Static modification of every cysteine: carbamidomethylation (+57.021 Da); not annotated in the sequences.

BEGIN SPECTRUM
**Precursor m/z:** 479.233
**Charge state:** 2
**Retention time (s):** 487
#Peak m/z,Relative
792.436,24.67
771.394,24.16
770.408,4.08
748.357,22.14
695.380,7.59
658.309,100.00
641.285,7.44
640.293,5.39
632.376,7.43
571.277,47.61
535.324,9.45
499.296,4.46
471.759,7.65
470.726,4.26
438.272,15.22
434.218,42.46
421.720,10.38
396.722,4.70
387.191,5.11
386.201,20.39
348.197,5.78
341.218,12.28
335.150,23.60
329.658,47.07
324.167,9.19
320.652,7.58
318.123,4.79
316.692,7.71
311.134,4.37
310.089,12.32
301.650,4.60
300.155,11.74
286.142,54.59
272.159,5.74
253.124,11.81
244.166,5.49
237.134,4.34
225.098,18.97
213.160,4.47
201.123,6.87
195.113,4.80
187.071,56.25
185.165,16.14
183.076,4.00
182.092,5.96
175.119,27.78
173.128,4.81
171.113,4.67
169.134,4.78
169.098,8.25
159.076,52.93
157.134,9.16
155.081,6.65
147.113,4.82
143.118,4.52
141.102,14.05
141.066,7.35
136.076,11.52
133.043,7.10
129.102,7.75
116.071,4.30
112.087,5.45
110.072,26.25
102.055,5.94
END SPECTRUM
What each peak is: y1 +R (175.119) | y2 +C (335.150) | y3 +V (434.218) | y4 +H (571.277) | y4²⁺ (286.142) | y5 +S (658.309) | y5²⁺ (329.658) | y6 +L (771.394) | y6²⁺ (386.201) | y7²⁺ +A (421.720) | b2 +DA (187.071) | b3 +L (300.155) | b4 +S (387.191) | y2-NH3 (318.123) | y5-H2O (640.293) | y5-NH3 (641.285) | y5-H2O²⁺ (320.652) | a2 (159.076) | a3 (272.159) | int(LS-CO) (173.128) | int(LS) (201.123) | int(SH) (225.098) | int(HV) (237.134) | int(SHV) (324.167) | immonium H (110.072) | immonium R-NH3 (112.087) | immonium C(cam) (133.043)
Ranking:
#1 DALSHVCR (prob. 0.99)
Modifications: only the fixed ones; Elemental formula: C38H64N14O13S; Theoretical neutral mass: 956.4498 Da; Bonds covered: 7 of 7; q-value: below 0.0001; Organism: Chlamydomonas reinhardtii; Observed mass: 956.451 Da; Stretches of unproven order: none

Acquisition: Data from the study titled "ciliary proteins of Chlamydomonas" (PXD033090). The biological source of the sample is Chlamydomonas reinhardtii. The sample: strain: 21gr (CC-1690, mt+); genotype: wild type; material: cilia. Protease for the digest: trypsin. The fragmentation method was HCD, and the measurements were made on Q Exactive HF.